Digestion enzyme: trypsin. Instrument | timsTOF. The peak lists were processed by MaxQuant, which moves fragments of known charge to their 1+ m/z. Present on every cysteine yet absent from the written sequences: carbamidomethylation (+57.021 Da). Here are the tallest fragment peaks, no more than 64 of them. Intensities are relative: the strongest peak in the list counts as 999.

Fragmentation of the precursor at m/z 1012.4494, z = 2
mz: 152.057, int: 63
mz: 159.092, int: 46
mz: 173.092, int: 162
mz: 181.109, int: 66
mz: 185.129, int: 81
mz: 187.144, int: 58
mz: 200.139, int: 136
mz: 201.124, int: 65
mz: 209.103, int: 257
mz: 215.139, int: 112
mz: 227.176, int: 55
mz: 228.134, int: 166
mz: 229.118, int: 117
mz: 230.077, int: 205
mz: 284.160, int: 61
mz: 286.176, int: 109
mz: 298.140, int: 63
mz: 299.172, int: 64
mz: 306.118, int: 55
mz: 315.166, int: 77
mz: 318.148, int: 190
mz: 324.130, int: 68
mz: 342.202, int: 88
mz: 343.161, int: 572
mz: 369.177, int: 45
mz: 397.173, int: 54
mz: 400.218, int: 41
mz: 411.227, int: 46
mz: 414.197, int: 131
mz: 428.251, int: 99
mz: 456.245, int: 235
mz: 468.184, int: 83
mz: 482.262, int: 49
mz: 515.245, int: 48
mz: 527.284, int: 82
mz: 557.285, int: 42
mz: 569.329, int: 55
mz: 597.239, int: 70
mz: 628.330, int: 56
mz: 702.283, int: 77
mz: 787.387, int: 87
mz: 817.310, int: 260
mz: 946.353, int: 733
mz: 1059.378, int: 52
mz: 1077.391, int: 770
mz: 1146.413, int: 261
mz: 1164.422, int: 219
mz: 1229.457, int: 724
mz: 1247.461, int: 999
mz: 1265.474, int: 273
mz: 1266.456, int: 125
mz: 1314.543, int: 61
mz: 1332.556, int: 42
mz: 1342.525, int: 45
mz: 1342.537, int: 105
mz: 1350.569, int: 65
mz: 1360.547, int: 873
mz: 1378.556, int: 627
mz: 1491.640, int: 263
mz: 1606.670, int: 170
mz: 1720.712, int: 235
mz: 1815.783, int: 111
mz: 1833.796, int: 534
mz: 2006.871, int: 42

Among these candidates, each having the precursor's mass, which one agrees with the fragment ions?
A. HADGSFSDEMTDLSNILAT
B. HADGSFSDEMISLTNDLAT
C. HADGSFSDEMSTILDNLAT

Best fit: C
Matched b and y fragment ions: 10 for A, 11 for B and 15 for C.

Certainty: 99%
Labelled peaks:
1247.461,b12-H2O
1360.547,b13-H2O
1077.391,b10
946.353,b9
1378.556,b13
343.161,LDN internal
1833.796,b17
1265.474,b12
1491.640,b14
1146.413,b11-H2O
817.310,b8
209.103,b2
456.245,ILDN internal
1720.712,b16
1164.422,b11
230.077,DN internal
1606.670,b15
228.134,NL internal
173.092,y2-H2O
200.139,NL-CO internal
414.197,DNLA internal
229.118,LD internal
215.139,TI internal
1815.783,y17
286.176,y3-H2O
342.202,ILD internal
468.184,b5
185.129,LA internal
702.283,b7
597.239,b6-H2O
324.130,b3
181.109,a2
201.124,LD-CO internal
1350.569,a13
299.172,NLA internal
187.144,TI-CO internal
628.330,y6-H2O
227.176,IL internal
306.118,b3-H2O
1059.378,b10-H2O
515.245,y5-H2O
400.218,y4-H2O